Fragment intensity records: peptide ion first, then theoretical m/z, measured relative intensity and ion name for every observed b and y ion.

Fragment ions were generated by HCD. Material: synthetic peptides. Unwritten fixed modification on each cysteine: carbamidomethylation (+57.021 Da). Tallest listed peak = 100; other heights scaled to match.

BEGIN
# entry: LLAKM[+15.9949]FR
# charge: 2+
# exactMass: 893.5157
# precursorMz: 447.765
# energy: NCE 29
m/z          Relative     label
--------------------------------------
175.119      7            y1
227.175      39           b2
298.213      3            b3
299.163      8            y4^2
322.187      5            y2
334.681      39           y5^2
391.223      51           y6^2
469.223      15           y3
597.318      25           y4
668.355      100          y5
781.439      14           y6
END

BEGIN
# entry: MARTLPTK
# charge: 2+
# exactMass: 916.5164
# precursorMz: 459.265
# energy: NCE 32
m/z          Relative     label
--------------------------------------
147.113      50           y1
203.085      2            b2
248.160      10           y2
287.163      7            b5^2
335.689      16           b6^2
345.213      27           y3
359.186      8            b3
386.213      3            b7^2
393.745      2            y7^2
458.297      1            y4
460.234      14           b4
559.345      2            y5
573.318      100          b5
670.370      3            b6
715.446      2            y6
771.418      31           b7
786.483      6            y7
END

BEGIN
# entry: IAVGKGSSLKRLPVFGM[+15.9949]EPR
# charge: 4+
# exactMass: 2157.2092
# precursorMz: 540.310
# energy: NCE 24
m/z          Relative     label
--------------------------------------
185.128      25           b2
272.172      17           y2
376.673      8            y6^2
469.633      4            b14^3
518.656      4            b15^3
531.276      4            y9^2
605.271      8            y5
625.680      29           y17^3
629.689      17           b18^3
658.703      100          y18^3
682.382      71           y19^3
703.946      4            b14^2
752.340      4            y6
END

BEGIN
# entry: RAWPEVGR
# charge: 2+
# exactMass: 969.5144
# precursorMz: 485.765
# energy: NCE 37
m/z          Relative     label
--------------------------------------
175.119      84           y1
228.146      15           b2
232.140      9            y2
256.142      10           b4^2
279.156      4            y5^2
320.664      2            b5^2
331.209      65           y3
372.195      3            y6^2
414.225      32           b3
460.251      8            y4
511.278      4            b4
557.304      88           y5
640.320      100          b5
739.389      14           b6
743.383      47           y6
796.410      18           b7
814.421      62           y7
END

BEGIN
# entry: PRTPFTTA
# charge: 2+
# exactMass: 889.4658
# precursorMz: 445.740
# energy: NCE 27
m/z          Relative     label
--------------------------------------
191.103      78           y2
254.161      10           b2
292.150      8            y3
300.169      9            b5^2
350.692      25           b6^2
355.209      7            b3
401.216      15           b7^2
536.271      4            y5
599.330      72           b5
637.319      2            y6
700.378      100          b6
793.420      2            y7
801.425      16           b7
END

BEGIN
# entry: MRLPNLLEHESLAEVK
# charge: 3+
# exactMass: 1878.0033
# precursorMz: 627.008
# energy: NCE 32
m/z          Relative     label
--------------------------------------
147.113      77           y1
201.120      10           b3^2
246.181      81           y2
288.149      10           b2
306.668      6            b5^2
363.210      12           b6^2
375.224      4            y3
401.233      4            b3
419.752      5            b7^2
446.261      10           y4
456.743      47           y8^2
484.273      3            b8^2
521.264      5            y9^2
552.803      34           b9^2
559.345      6            y5
577.806      8            y10^2
612.329      42           b5
617.324      59           b10^2
634.348      3            y11^2
646.377      36           y6
660.840      74           b11^2
717.382      43           b12^2
725.413      58           b6
739.896      8            y13^2
752.901      70           b13^2
775.420      36           y7
817.422      100          b14^2
838.497      28           b7
866.956      13           b15^2
912.479      27           y8
967.539      57           b8
1041.521     20           y9
1104.598     5            b9
1233.641     4            b10
END

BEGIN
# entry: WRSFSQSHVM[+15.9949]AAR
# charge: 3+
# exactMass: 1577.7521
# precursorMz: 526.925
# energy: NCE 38
m/z          Relative     label
--------------------------------------
175.119      72           y1
246.156      9            y2
282.152      4            y5^2
317.193      36           y3
332.664      9            b5^2
350.682      15           y6^2
394.198      6            y7^2
396.693      4            b6^2
430.220      9            b3
440.209      4            b7^2
464.229      38           y4
501.743      4            y9^2
508.738      53           b8^2
558.273      15           b9^2
563.297      45           y5
577.288      15           b4
618.793      2            y11^2
631.790      11           b10^2
664.320      36           b5
667.309      4            b11^2
700.356      15           y6
787.388      6            y7
792.379      57           b6
879.411      100          b7
1016.470     9            b8
END

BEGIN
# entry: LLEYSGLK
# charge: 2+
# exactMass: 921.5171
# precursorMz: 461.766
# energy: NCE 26
m/z          Relative     label
--------------------------------------
147.113      2            y1
227.175      21           b2
260.197      1            y2
317.218      3            y3
356.218      2            b3
404.250      6            y4
405.224      2            y7^2
567.314      18           y5
696.356      100          y6
809.440      33           y7
END

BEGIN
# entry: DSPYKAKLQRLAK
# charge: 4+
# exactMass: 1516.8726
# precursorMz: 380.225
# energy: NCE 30
m/z          Relative     label
--------------------------------------
147.113      5            y1
203.066      12           b2
218.150      2            y2
308.200      1            y5^2
352.573      2            y9^3
364.742      6            y6^2
406.928      16           y10^3
428.790      4            y7^2
439.278      100          y11^3
457.930      2            b12^3
464.309      18           y8^2
468.289      8            y12^3
487.335      2            y4
528.356      30           y9^2
609.888      35           y10^2
615.394      5            y5
728.478      6            y6
856.573      2            y7
927.610      4            y8
END

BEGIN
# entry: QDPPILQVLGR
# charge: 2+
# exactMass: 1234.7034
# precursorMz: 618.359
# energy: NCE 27
m/z          Relative     label
--------------------------------------
232.140      2            y2
244.093      5            b2
341.146      2            b3
345.224      2            y3
444.293      3            y4
448.290      3            y8^2
496.816      100          y9^2
572.352      5            y5
685.436      9            y6
798.520      2            y7
895.572      9            y8
992.625      16           y9
END

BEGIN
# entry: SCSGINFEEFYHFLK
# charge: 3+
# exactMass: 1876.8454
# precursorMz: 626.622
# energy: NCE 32
m/z          Relative     label
--------------------------------------
147.113      41           y1
248.070      100          b2
260.197      28           y2
272.666      3            y4^2
335.102      11           b3
392.123      10           b4
407.265      43           y3
427.732      8            y6^2
492.253      7            y7^2
505.208      8            b5
544.324      59           y4
556.774      8            y8^2
619.250      10           b6
630.308      20           y9^2
687.330      41           y10^2
707.388      42           y5
743.872      8            y11^2
766.319      8            b7
772.383      15           y12^2
815.899      33           y13^2
854.456      47           y6
895.361      2            b8
895.914      2            y14^2
983.499      64           y7
1112.541     66           y8
1259.609     31           y9
1373.652     25           y10
END